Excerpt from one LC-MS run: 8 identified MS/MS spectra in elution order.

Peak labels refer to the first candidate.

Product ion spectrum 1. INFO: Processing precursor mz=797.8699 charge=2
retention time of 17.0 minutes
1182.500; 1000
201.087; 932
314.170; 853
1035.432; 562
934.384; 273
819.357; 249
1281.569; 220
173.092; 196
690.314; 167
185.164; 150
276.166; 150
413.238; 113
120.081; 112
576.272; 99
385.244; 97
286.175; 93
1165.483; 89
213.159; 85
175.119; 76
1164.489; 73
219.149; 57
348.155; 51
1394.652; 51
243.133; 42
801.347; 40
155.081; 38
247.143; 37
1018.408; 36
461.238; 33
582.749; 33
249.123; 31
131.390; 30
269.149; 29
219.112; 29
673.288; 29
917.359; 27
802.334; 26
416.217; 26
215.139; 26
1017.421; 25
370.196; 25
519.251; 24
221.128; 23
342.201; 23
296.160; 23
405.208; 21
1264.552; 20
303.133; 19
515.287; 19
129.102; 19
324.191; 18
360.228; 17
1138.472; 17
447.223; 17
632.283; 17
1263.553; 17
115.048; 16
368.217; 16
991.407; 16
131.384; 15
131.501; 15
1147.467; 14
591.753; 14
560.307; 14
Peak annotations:
120.081: immonium F
173.092: a2
175.119: y1
185.164: int. LV-28
201.087: b2
213.159: int. LV
215.139: int. EL-28
219.149: int. VF-28
221.128: int. FT-28
243.133: int. EL
247.143: int. VF
249.123: int. FT
276.166: y2
286.175: a3
296.160: b3-18
314.170: b3
324.191: int. ELV-18
342.201: int. ELV
360.228: int. LVF
385.244: a4
405.208: y3
413.238: b4
519.251: y4
560.307: b5
576.272: y5
582.749: y10-18(2+)
591.753: y10(2+)
632.283: y11-18(2+)
673.288: y6-17
690.314: y6
801.347: y7-18
802.334: y7-17
819.357: y7
917.359: y8-17
934.384: y8
1017.421: y9-18
1018.408: y9-17
1035.432: y9
1164.489: y10-18
1165.483: y10-17
1182.500: y10
1263.553: y11-18
1264.552: y11-17
1281.569: y11
1394.652: y12
Putative peptide: AELVFTDENGNETR
How sure: 99%
PTMs: none
Bonds covered: 12 of 13
Taxon: Thermoclostridium stercorarium

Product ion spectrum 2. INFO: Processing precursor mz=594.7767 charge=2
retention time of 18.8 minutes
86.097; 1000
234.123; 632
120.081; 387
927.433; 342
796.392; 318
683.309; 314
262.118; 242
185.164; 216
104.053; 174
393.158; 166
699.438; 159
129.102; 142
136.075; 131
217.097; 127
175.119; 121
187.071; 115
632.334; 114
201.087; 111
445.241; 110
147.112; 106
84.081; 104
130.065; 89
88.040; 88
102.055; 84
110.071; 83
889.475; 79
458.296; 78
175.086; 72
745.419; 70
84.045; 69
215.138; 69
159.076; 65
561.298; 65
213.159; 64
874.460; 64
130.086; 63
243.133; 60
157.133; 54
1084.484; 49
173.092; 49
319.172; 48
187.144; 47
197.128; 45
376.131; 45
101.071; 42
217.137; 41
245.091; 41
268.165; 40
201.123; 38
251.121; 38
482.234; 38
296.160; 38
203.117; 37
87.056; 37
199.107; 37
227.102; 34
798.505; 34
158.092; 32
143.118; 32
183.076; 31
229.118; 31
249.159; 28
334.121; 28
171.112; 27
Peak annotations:
86.097: immonium L/I
87.056: a1
104.053: immonium M
120.081: immonium F
136.075: immonium Y
158.092: y1-17
175.119: y1
201.123: int. LS
234.123: a2
245.091: b2-17
262.118: b2
319.172: y3
376.131: b3-17
393.158: b3
482.234: y4
683.309: y6
796.392: y7
927.433: y8
Putative peptide: NFMLSNYGSR
How sure: 99%
PTMs: none
Bonds covered: 6 of 9
Taxon: Thermoclostridium stercorarium

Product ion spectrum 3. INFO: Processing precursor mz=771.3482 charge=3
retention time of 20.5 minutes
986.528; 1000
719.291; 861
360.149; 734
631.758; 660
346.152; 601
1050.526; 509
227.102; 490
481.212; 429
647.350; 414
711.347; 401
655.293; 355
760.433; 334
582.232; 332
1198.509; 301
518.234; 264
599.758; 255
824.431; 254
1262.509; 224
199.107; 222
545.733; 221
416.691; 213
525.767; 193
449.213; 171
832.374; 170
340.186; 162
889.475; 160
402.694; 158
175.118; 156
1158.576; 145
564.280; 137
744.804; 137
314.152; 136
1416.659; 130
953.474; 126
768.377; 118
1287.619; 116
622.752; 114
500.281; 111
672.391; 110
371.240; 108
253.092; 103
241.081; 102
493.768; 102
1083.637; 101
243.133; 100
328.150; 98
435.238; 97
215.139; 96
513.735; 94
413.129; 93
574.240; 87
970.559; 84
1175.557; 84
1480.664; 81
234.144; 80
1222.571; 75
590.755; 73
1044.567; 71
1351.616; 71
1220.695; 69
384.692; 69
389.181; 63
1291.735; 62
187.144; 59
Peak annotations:
175.118: y1
199.107: int. PE-28
215.139: int. IE-28
227.102: int. PE
243.133: int. IE
253.092: int. DH
340.186: int. PEI
360.149: b5(2+)
371.240: y3-64
416.691: b6(2+)
435.238: y3
481.212: b7(2+)
493.768: y8-64(2+)
500.281: y4-64
518.234: b4-64
525.767: y8(2+)
545.733: b8(2+)
564.280: y4
574.240: b9(2+)
582.232: b4
622.752: b10-18(2+)
631.758: b10(2+)
647.350: y5-64
655.293: b5-64
711.347: y5
719.291: b5
744.804: b12(2+)
760.433: y6-64
768.377: b6-64
824.431: y6
832.374: b6
889.475: y7-64
953.474: y7
986.528: y8-64
1050.526: y8
1158.576: y10-64
1198.509: b10-64
1222.571: y10
1262.509: b10
1287.619: y11-64
1351.616: y11
1416.659: y12-64
1480.664: y12
Putative peptide: M[Oxidation]RYDHIEEGDPEIFELM[Oxidation]R
How sure: 99%
PTMs: oxidation on M1 and oxidation on M17
Bonds covered: 13 of 17
Taxon: Coprothermobacter proteolyticus

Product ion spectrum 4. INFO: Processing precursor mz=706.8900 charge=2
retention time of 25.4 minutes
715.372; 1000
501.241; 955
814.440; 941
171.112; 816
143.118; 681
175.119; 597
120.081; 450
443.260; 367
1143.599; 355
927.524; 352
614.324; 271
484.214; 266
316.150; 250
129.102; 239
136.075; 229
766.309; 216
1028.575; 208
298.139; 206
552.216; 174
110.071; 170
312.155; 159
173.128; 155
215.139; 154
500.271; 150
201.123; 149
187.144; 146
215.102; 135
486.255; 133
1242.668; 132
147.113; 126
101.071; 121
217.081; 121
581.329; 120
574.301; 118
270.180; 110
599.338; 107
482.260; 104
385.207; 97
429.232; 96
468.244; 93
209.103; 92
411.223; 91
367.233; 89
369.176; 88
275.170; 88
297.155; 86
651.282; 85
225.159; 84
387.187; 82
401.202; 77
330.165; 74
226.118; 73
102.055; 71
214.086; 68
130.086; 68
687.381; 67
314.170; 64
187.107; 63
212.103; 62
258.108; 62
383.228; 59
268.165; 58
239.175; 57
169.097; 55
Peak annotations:
143.118: a2
171.112: b2
173.128: int. VT-28
175.119: y1
187.107: int. VD-28
187.144: int. TL-28
201.123: int. VT
212.103: int. PN
215.102: int. VD
215.139: int. TL
217.081: int. DT
270.180: b3
298.139: int. VDT-18
312.155: int. DTL-18
314.170: int. VVD
316.150: int. VDT
330.165: int. DTL
385.207: b4
429.232: int. VDTL
468.244: b5-18
484.214: y4-17
486.255: b5
501.241: y4
581.329: b6-18
599.338: b6
614.324: y5
715.372: y6
814.440: y7
927.524: y8
1028.575: y9
1143.599: y10
1242.668: y11
Putative peptide: AVVDTLVTIPNDR
How sure: 99%
PTMs: none
Bonds covered: 9 of 12
Taxon: Thermoclostridium stercorarium

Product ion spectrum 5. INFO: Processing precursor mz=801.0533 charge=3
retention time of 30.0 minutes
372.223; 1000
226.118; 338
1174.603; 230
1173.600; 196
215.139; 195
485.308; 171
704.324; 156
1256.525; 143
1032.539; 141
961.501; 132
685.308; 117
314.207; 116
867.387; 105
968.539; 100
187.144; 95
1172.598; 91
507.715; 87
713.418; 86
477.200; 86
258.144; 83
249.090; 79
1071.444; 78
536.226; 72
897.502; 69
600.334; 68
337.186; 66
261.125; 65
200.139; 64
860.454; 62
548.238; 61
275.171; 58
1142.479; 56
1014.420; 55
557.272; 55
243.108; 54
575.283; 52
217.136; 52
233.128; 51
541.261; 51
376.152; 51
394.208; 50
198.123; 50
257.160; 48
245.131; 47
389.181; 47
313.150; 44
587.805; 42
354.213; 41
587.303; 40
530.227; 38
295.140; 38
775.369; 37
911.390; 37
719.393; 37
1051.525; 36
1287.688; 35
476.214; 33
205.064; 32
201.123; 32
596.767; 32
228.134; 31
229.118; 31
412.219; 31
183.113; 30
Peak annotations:
198.123: int. PQ-28
200.139: int. NI-28
201.123: int. VE-28
205.064: int. M[Oxidation]G
226.118: int. PQ
228.134: int. NI
229.118: int. VE
233.128: a2
243.108: int. GAN
249.090: int. TM[Oxidation]
257.160: y2-18
258.144: y2-17
261.125: b2
275.171: y2
295.140: int. PQS-18
313.150: int. PQS
354.213: y3-18
372.223: y3
376.152: int. M[Oxidation]LD
389.181: b3
412.219: int. PQSV
476.214: b4
477.200: int. TM[Oxidation]LD
485.308: y4
541.261: int. PQSVE
557.272: b5-18
575.283: b5
600.334: y5
704.324: b6
713.418: y6
860.454: y7
867.387: b7
897.502: y8-64
961.501: y8
968.539: y9-64
1014.420: b8
1032.539: y9
1071.444: b9
1142.479: b10
1256.525: b11
Putative peptide: YPQSVEYM[Oxidation]GANIATM[Oxidation]LDIPQK
How sure: 98%
PTMs: oxidation on M8 and oxidation on M15
Bonds covered: 18 of 20
Taxon: Methanothermobacter thermautotrophicus

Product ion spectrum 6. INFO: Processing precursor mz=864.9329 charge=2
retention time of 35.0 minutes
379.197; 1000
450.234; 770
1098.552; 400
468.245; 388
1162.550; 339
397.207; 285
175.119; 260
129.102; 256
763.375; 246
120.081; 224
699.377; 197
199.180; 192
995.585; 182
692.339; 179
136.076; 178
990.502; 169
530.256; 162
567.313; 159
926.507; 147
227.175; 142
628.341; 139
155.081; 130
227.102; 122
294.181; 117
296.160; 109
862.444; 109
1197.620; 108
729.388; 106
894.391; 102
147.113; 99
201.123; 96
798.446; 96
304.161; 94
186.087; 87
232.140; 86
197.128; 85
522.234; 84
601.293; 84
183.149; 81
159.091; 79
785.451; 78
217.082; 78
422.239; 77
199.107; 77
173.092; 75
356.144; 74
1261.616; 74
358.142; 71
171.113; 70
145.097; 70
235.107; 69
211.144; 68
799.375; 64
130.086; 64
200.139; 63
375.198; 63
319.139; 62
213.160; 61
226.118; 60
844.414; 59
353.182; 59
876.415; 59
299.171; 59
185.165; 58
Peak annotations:
145.097: int. AT-28
155.081: int. AT-18
171.113: int. AV
173.092: int. AT
175.119: y1
197.128: a2
296.160: b3
299.171: int. GAVA
304.161: y2
375.198: y3
379.197: b4-18
397.207: b4
450.234: b5-18
468.245: b5
522.234: y4
567.313: b6
628.341: y6-64
692.339: y6
699.377: y7-64
763.375: y7
798.446: y8-64
862.444: y8
926.507: y10-64
990.502: y10
1098.552: y12-64
1162.550: y12
1197.620: y13-64
1261.616: y13
Putative peptide: [Gln->pyro-Glu]-QIATAVGDGAVAGIM[Oxidation]AER
How sure: 99%
PTMs: cyclisation to pyroglutamate on the N-terminus and oxidation on M15
Bonds covered: 12 of 17
Taxon: Acetivibrio thermocellus

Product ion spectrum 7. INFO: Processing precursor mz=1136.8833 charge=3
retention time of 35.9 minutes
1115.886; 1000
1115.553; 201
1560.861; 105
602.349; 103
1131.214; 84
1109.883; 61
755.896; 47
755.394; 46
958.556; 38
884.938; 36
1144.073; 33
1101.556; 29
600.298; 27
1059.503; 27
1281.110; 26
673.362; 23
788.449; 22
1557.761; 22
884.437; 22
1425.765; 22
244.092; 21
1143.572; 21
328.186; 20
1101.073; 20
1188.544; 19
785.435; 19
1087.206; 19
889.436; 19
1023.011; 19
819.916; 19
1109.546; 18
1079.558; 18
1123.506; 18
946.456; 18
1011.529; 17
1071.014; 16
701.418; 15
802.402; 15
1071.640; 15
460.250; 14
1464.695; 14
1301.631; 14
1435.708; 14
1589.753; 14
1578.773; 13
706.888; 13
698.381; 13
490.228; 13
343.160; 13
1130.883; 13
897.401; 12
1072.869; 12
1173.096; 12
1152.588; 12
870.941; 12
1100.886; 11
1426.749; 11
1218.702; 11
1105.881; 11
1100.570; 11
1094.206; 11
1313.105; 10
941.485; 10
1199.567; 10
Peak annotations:
328.186: b3
460.250: y4
673.362: y6
755.394: b13(2+)
755.896: b13(2+) M+1
785.435: b7
802.402: y7
819.916: b14(2+)
884.437: b15(2+)
884.938: b15(2+) M+1
889.436: y8
1011.529: b9
1059.503: y10-64
1115.553: prec-64(3+)
1123.506: y10
1130.883: prec-18(3+)
1131.214: prec-17(3+)
1143.572: b19(2+)
1144.073: b19(2+) M+1
1188.544: y11-64
1199.567: y20(2+)
1301.631: y12-64
1464.695: y13-64
Putative peptide: EVVMGIRPENIRDEEIYLESM[Oxidation]SENVVEGR
How sure: 90%
PTMs: oxidation on M21
Bonds covered: 11 of 28
Taxon: Acetivibrio thermocellus

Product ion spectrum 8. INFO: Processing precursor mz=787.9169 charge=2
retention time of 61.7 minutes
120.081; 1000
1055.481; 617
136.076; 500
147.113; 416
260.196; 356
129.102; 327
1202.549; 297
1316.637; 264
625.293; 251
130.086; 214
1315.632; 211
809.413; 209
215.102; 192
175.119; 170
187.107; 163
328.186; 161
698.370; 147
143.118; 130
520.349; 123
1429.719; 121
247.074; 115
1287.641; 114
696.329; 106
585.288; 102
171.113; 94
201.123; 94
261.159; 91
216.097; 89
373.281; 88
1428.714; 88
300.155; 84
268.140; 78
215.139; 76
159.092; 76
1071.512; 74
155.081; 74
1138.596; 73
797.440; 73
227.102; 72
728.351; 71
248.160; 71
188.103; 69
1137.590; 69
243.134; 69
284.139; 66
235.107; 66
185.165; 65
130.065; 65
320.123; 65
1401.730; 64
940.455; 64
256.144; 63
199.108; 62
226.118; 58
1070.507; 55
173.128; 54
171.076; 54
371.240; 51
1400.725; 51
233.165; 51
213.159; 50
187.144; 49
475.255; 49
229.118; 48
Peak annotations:
120.081: immonium F
129.102: y1-18
130.086: y1-17
147.113: y1
215.139: int. IE-28
233.165: int. FL-28
243.134: int. IE
247.074: int. MD
260.196: y2
261.159: int. FL
268.140: b2
300.155: int. DAL
373.281: y3
520.349: y4
625.293: b5
696.329: b6
809.413: b7
940.455: b8
1055.481: b9
1202.549: b10
1287.641: a11
1315.632: b11
1316.637: b11 M+1
1400.725: a12
1401.730: a12 M+1
1428.714: b12
1429.719: b12 M+1
Putative peptide: [Gln->pyro-Glu]-QRIEDALMDFLLK
How sure: 99%
PTMs: cyclisation to pyroglutamate on the N-terminus
Bonds covered: 9 of 12

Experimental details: A cellulose-degrading, methane-producing microbial consortium (SEM1b) enriched from a biogas reactor was grown on spruce cellulose and sampled over its life cycle at eight time points in triplicate flasks. Metaproteomics, with metatranscriptomics and metabolomics, was used to estimate absolute protein and RNA levels and protein-to-RNA ratios per population over time. Sample details: organism: SEM1b microbial consortium (Ruminiclostridium thermocellum, Coprothermobacter proteolyticus, Methanothermobacter thermautotrophicus and others); material: cells from culture; medium: spruce cellulose medium; time: 18 h. Enzyme used for proteolysis: trypsin. Measured on Q Exactive (HCD).